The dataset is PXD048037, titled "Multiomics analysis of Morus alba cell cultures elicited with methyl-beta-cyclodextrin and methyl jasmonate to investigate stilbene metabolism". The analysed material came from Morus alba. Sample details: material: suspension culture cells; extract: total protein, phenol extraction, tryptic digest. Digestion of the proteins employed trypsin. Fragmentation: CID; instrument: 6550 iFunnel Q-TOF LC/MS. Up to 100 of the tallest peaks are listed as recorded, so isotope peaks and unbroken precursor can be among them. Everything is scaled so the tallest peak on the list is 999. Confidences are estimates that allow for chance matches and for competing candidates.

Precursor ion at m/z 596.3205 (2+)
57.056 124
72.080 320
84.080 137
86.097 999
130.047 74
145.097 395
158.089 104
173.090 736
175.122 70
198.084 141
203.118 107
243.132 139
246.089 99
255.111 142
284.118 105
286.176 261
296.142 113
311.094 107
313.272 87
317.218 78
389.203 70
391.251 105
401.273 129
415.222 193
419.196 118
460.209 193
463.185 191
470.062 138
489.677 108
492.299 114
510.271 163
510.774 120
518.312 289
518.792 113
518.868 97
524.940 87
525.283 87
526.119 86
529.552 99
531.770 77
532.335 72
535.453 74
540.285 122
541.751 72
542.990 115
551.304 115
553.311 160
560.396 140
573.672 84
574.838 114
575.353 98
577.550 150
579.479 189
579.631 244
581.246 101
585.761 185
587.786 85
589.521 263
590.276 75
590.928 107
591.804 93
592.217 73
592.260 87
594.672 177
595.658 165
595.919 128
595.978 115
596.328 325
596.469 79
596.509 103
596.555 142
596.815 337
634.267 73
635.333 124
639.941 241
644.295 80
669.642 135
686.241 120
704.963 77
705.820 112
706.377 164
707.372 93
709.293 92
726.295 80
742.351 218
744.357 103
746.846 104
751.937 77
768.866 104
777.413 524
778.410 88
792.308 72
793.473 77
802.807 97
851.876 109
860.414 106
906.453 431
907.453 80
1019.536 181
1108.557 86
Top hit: TAIEAACMLLR (90%)
Mods: none | Error: +9.5 ppm | Cleavages seen: 7 of 10 | From protein: T-complex protein 1 subunit gamma (L484_020407, W9RFH2) | Protein positions: 1314-1324 | Neutral mass: 1190.626 Da | Residues the ladder does not order: T1-A2, M8-L10
Assignments: imm L/I = 86.097, b2 = 173.090, y7 = 777.413, y8 = 906.453, a2 = 145.097, b3 = 286.176, b4 = 415.222, y9 = 1019.536, y6 = 706.377, y9^2 = 510.271, y5 = 635.333, y9^2 M+1 = 510.774, y1-NH3 = 158.089, int(AAC) = 246.089, y7 M+1 = 778.410, y8 M+1 = 907.453, y4 = 532.335, y7^2 = 389.203, y1 = 175.122